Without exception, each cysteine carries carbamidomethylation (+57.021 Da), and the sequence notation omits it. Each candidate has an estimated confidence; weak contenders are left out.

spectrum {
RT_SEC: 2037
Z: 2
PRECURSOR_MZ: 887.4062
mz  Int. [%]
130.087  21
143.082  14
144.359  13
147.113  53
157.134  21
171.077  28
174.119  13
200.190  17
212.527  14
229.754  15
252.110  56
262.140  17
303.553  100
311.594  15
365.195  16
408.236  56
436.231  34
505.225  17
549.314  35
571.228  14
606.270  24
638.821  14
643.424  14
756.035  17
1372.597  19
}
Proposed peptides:
1. AINHIM[Oxidation]EDLDTNEDK: 90%
Modified residues: oxidation on M6 | Calculated monoisotopic mass: 1772.7887 Da | Error: +5.2 ppm | Intensity explained: 45% | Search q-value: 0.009 | Source protein: Protein S100-A9 (S100A9, A0A9L0SP56) | Location: 181-195 | Residues the ladder does not order: A1-H4, M6-D10, N12-E13
Identified fragments:
- a4, 408.236
- y1, 147.113
- b5, 549.314
- b4, 436.231
- y5, 606.270
- a2, 157.134
- y1-NH3, 130.087
- y2, 262.140
- y4, 505.225
- int(INH), 365.195

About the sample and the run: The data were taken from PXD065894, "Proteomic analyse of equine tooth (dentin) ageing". In terms of species, the sample is from Equus caballus. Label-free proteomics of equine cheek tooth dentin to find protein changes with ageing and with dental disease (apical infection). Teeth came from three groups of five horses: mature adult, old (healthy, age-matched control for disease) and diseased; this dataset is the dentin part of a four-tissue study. The sample: material: dentin. Proteins were digested with trypsin. The mass spectrometer was Q Exactive HF.